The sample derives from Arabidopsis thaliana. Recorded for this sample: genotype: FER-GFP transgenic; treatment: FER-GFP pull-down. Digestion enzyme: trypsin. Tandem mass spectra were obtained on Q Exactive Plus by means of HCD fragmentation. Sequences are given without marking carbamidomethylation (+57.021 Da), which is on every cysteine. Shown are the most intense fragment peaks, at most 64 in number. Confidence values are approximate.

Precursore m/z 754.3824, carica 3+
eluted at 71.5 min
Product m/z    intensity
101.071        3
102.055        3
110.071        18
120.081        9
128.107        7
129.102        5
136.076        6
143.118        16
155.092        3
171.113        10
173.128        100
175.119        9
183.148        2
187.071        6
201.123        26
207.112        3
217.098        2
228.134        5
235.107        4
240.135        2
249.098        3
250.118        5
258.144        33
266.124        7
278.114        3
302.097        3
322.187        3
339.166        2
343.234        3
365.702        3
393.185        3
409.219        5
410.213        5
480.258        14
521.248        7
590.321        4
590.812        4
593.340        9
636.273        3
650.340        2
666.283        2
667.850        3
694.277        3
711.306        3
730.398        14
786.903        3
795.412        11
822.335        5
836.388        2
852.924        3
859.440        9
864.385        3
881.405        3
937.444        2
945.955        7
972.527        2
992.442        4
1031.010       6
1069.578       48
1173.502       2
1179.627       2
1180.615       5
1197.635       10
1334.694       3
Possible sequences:
* SIGLGEDGPTHQPIEHIASFR	near certain
Modifications: none; Error: +0.8 ppm; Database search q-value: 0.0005; Measured neutral mass: 2260.125 Da; Peptide ends: one end was not made by the enzyme; Residues the ladder does not order: S1-I2, G5-E6, G8-T10
Interpreted peaks:
m/z 101.071: imm. Q
m/z 102.055: imm. E
m/z 110.071: imm. H
m/z 120.081: imm. F
m/z 143.118: IG-CO internal
m/z 171.113: IG internal
m/z 173.128: a2
m/z 175.119: y1
m/z 187.071: GE internal
m/z 201.123: b2
m/z 207.112: SF-CO internal
m/z 217.098: SF-H2O internal
m/z 228.134: GLG internal
m/z 235.107: SF internal
m/z 240.135: b3-H2O
m/z 258.144: b3
m/z 266.124: HQ internal
m/z 302.097: GED internal
m/z 322.187: y2
m/z 365.702: y6(2+)
m/z 393.185: GPTH internal
m/z 409.219: y3
m/z 480.258: y4
m/z 590.321: y10-H2O(2+)
m/z 590.812: y10-NH3(2+)
m/z 593.340: y5
m/z 667.850: y11(2+)
m/z 730.398: y6
m/z 786.903: y14-NH3(2+)
m/z 795.412: y14(2+)
m/z 852.924: y15(2+)
m/z 859.440: y7
m/z 937.444: y17-NH3(2+)
m/z 945.955: y17(2+)
m/z 972.527: y8
m/z 1031.010: y19(2+)
m/z 1069.578: y9
m/z 1179.627: y10-H2O
m/z 1180.615: y10-NH3
m/z 1197.635: y10
m/z 1334.694: y11